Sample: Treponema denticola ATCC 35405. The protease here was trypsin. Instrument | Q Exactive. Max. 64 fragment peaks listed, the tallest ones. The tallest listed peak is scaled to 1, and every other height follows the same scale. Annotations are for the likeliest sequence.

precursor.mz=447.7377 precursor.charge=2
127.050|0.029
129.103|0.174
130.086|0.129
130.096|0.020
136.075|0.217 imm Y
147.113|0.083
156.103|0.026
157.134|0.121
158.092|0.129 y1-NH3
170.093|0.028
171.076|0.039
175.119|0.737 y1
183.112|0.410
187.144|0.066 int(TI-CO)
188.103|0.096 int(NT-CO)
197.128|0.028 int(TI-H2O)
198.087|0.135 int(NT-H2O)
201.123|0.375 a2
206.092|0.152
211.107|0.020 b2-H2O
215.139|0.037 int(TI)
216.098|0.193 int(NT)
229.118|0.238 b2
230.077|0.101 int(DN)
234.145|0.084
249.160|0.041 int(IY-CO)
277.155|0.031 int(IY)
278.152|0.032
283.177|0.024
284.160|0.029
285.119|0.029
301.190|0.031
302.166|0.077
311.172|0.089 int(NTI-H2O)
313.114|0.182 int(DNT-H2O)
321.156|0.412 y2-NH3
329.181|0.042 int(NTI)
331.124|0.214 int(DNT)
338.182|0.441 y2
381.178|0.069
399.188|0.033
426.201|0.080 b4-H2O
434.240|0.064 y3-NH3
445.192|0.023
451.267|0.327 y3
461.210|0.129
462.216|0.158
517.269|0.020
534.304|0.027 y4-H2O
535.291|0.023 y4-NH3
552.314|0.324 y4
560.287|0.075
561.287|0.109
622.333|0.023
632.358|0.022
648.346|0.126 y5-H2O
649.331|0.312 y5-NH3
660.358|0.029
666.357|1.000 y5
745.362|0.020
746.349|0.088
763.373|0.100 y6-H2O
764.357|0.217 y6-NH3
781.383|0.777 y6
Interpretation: LDNTIYR (99%)
Modifications: none
Elemental formula: C39H63N11O13
Theoretical neutral mass: 893.4607 Da
Backbone bonds with an ion: 6 of 6
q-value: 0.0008
From protein: Small ribosomal subunit protein uS4 (rpsD, Q73LC2)
Position in protein: 97-103
Organism: Treponema denticola
Residues whose order the peaks leave open: none